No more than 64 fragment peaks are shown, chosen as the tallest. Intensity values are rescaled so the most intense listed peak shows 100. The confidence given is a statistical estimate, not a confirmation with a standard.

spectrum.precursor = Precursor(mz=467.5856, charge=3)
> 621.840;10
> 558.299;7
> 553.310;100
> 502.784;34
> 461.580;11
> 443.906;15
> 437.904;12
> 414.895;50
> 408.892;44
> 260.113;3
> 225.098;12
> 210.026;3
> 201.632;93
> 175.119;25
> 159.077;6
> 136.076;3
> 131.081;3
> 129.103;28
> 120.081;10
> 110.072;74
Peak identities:
  110.072 Imm-H
  120.081 Imm-F
  131.081 a(2)
  159.077 b(2)
  175.119 y(1)
  201.632 y(3)++
  225.098 int. SH
  414.895 y(10)+++
  443.906 y(11)+++
  461.580 precursor-H2O+++
  502.784 y(8)++
  553.310 y(9)++
  621.840 y(10)++
Candidate sequences:
#1 ASHTFNLLDARR (good)
PTMs: none
Molecular formula: C60H97N21O18
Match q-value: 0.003
From protein: Glycine--tRNA ligase alpha subunit (glyQ, Q88RR8)
Location: 251-262
Precursor neutral mass: 1399.735 Da
Stretches of unproven order: F5-D9, A10-R11

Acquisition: Source organism: Pseudomonas putida KT2440. Conditions of this sample: strain: PaW85 (KT2440 isogenic); material: whole cells; genotype: truA deletion; medium: M9 glucose + casamino acids; time: mid-log phase. Proteins were cut into peptides with trypsin. Note that the instrument was LTQ Orbitrap XL.